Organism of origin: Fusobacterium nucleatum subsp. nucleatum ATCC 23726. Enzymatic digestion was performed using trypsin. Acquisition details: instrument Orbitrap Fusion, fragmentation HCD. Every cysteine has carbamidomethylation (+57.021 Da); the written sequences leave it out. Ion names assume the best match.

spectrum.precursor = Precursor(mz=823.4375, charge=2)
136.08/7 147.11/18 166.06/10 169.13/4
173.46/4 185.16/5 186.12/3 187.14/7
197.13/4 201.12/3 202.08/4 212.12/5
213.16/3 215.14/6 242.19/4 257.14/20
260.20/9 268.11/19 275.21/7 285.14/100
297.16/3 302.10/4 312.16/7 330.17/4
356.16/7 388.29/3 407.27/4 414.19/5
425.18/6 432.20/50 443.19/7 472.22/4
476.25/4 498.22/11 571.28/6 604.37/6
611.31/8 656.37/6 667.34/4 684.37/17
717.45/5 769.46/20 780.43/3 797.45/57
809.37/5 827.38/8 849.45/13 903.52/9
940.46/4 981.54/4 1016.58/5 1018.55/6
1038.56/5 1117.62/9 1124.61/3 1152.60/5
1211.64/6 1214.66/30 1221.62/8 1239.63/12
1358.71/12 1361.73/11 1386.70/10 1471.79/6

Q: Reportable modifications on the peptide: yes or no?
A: None to report.

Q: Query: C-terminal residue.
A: That is lysine (K).

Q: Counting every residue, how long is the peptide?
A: Length: 14 residues.

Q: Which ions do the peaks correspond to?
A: 147.11 = y(1); 275.21 = y(2); 388.29 = y(3); 604.37 = y(5); 717.45 = y(6); 903.52 = y(8); 1018.55 = y(9); 1117.62 = y(10); 1214.66 = y(11); 1361.73 = y(12); 285.14 = b(2); 432.20 = b(3); 414.19 = b(3)-H2O; 257.14 = a(2); 169.13 = int PV-CO; 197.13 = int PV; 201.12 = int IS; 242.19 = int IK; 302.10 = int DGE; 312.16 = int PVD; 330.17 = int EIS; 498.22 = int PVDGE; 611.31 = int PVDGEI

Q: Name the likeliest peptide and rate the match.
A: FHFPVDGEISEIKK
Reliability: 99%
Alternative assignments: none